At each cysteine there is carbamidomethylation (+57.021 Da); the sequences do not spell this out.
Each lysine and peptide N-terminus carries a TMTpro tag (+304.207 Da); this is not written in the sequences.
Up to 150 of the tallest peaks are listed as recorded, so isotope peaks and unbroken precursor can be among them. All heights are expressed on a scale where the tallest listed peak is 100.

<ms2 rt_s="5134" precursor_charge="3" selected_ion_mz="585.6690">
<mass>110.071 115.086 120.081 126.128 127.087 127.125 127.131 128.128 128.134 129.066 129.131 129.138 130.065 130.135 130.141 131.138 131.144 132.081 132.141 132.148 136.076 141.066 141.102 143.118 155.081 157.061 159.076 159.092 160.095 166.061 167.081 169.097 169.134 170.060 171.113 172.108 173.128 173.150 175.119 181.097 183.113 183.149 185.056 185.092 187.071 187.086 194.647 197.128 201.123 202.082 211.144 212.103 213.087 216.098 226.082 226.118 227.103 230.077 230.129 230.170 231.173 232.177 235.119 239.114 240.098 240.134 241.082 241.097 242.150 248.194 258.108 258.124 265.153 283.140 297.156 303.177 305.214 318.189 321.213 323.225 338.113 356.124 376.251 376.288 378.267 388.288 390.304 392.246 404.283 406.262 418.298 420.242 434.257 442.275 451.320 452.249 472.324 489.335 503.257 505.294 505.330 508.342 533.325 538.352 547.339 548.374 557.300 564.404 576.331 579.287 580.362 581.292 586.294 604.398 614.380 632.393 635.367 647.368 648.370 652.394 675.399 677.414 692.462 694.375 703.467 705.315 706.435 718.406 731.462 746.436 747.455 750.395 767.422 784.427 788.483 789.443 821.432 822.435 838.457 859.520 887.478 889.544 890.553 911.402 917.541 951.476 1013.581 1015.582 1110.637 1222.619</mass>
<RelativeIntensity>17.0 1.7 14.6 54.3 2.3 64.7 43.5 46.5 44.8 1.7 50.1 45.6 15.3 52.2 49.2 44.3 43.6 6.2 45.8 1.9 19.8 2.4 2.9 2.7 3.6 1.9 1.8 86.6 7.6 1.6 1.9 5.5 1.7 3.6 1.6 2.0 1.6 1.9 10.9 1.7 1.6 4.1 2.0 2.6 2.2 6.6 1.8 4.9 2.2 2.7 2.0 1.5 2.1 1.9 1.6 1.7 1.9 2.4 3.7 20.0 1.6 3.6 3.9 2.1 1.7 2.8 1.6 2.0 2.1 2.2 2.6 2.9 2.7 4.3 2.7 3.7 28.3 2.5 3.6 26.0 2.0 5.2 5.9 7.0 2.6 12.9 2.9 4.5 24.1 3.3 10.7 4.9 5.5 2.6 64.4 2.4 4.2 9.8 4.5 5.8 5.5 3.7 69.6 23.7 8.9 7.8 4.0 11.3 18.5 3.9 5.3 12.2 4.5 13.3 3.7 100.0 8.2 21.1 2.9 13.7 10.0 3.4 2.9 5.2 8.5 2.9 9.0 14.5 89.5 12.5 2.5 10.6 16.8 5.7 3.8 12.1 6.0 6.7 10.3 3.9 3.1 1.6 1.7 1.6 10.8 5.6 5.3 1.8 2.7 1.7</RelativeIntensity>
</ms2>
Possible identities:
- VEVVWADNSK (99%)
Chemical formula: C67[13C]14H129N15[15N]4O23
Theoretical neutral mass: 1753.9860 Da
Precursor mass error: -0.5 ppm
Explained intensity: 68%
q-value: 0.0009
Stretches of unproven order: none
What each peak is:
451.320 → y1
538.352 → y2
652.394 → y3
767.422 → y4
838.457 → y5
404.283 → b1
533.325 → b2
632.393 → b3
731.462 → b4
917.541 → b5
635.367 → y3-NH3
318.189 → y3-NH3++
750.395 → y4-NH3
821.432 → y5-NH3
614.380 → b3-H2O
376.288 → a1
505.330 → a2
604.398 → a3
703.467 → a4
889.544 → a5
159.076 → internal AD-CO
187.071 → internal AD
202.082 → internal NS
230.077 → internal DN
230.129 → internal WA-CO
258.124 → internal WA
159.092 → W immonium
305.214 → tag ion
126.128 → reporter
127.125 → reporter
127.131 → reporter
128.128 → reporter
128.134 → reporter
129.131 → reporter
129.138 → reporter
130.135 → reporter
130.141 → reporter
131.138 → reporter
131.144 → reporter
132.141 → reporter
132.148 → reporter
160.095 → W immonium 13C
890.553 → a5 13C

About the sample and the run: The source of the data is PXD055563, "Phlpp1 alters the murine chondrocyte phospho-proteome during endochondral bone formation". In terms of species, the sample is from Mus musculus. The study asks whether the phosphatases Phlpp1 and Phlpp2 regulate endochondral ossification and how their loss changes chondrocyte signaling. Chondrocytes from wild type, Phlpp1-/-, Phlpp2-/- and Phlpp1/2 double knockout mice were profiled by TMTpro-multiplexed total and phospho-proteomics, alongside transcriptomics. The sample: material: chondrocytes; extract: total protein (unenriched); fraction: 07. Proteins were cut into peptides with trypsin. Measured on Orbitrap Fusion Lumos.